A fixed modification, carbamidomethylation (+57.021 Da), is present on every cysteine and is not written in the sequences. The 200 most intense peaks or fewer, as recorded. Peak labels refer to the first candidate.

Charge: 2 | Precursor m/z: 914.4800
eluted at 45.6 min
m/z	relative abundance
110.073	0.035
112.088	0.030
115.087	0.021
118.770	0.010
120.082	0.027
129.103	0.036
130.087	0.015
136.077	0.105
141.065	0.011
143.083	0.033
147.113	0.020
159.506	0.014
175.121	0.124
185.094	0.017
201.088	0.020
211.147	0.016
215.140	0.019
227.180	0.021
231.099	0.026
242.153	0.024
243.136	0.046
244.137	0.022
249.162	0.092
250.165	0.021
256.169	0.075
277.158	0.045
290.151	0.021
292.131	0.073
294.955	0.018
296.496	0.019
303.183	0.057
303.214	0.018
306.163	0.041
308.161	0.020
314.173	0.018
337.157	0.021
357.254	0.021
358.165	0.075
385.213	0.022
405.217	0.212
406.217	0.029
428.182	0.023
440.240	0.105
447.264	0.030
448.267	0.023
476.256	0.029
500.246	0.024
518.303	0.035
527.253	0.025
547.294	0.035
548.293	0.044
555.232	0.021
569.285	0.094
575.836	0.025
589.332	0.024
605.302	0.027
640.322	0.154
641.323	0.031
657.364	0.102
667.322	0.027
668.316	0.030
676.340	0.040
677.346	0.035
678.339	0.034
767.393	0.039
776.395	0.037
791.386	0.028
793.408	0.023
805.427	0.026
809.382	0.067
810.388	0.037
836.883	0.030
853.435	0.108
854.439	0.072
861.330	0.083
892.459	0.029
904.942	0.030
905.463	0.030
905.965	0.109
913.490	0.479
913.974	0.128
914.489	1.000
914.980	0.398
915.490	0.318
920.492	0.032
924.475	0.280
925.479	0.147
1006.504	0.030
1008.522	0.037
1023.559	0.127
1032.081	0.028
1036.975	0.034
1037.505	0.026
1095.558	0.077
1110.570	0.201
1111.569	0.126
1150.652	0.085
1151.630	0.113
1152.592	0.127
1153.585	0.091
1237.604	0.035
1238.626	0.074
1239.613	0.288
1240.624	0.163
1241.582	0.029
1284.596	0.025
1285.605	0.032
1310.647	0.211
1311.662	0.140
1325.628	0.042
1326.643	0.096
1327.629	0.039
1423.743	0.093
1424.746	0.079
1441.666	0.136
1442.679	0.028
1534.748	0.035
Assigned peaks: y1 175.121; y2 303.183; y3 440.240; y4 569.285; y5 640.322; y7 853.435; y8 924.475; y10 1110.570; y11 1239.613; y12 1310.647; y13 1423.743; y14(2+) 776.395; b2 277.158; b3 405.217; b4 518.303; b5 589.332; b7 805.427; y9-NH3 1006.504; y14-H2O(2+) 767.393; a2 249.162; prec-H2O(2+) 905.463; prec-NH3(2+) 905.965; internal-AE 201.088; internal-QL 242.153; internal-YQ 292.131; internal-LAE 314.173; internal-YQLA 476.256; imm(H) 110.073; imm(R-NH3) 112.088; imm(Y) 136.077; a2 13C 250.165; b3 13C 406.217; y5 13C 641.323; y7 13C 854.439; y8 13C 925.479; y10 13C 1111.569; y11 13C 1240.624; y12 13C 1311.662; y13 13C 1424.746
Candidate: LYQLAESVANVAEHQR (high, 99%)
PTMs: none; Theoretical neutral mass: 1826.9275 Da; Explained intensity: 40%; Bonds covered: 13 of 15; Protein match: Epidermal growth factor receptor kinase substrate 8 (EPS8, Q12929); Location: 453-468

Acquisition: Species: Homo sapiens. The fragmentation method was HCD.